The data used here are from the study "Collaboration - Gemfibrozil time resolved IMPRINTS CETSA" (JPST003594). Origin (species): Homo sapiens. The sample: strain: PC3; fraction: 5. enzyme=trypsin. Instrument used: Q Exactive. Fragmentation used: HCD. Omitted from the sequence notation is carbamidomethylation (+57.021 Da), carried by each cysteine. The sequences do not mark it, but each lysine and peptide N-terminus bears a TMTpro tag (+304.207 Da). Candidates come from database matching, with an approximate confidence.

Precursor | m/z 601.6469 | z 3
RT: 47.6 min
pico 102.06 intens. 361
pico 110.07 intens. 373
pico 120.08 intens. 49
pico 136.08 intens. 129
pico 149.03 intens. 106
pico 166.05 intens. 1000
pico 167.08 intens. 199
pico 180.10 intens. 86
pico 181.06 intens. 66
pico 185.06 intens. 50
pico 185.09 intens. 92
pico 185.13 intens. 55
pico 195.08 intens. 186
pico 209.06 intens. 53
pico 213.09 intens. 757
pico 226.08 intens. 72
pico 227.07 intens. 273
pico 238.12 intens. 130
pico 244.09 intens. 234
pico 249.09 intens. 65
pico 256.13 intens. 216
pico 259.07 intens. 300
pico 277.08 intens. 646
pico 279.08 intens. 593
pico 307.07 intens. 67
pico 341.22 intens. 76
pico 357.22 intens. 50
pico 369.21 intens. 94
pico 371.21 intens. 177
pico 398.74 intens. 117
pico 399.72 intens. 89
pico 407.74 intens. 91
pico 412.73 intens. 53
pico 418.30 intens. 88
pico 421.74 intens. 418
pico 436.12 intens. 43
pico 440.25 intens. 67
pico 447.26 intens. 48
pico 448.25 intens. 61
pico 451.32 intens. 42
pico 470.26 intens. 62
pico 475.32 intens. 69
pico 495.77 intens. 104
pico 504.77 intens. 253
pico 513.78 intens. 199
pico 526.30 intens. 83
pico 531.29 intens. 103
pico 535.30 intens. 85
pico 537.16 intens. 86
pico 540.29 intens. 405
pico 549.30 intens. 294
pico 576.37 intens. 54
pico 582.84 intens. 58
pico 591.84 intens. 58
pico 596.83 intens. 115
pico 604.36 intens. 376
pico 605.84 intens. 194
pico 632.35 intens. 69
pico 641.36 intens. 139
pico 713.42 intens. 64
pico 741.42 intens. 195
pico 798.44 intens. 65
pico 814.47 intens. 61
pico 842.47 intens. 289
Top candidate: IGEHTPSALAIM[Oxidation]EN
Probability: 0.99
Other candidates: none in contention
Modified residues: oxidation on M12
Elemental formula: C71[13C]7H128N18[15N]2O26S
Theoretical neutral mass: 1801.9205 Da
Protein match: Fructose-bisphosphate aldolase A (ALDOA, P04075)
Position in protein: 154-167
Fragment ions: 102.06: imm(E), 110.07: imm(H), 238.12: internal PSA-H2O, 244.09: y2-H2O, 256.13: internal PSA, 369.21: internal PSAL, 371.21: b4++, 412.73: b5-H2O++, 418.30: b1, 421.74: b5++, 440.25: internal PSALA, 470.26: b6++, 475.32: b2, 504.77: b7-H2O++, 513.78: b7++, 540.29: b8-H2O++, 549.30: b8++, 576.37: a3, 596.83: b9-H2O++, 604.36: b3, 605.84: b9++, 632.35: b10-H2O++, 641.36: b10++, 713.42: a4, 741.42: b4, 814.47: a5, 842.47: b5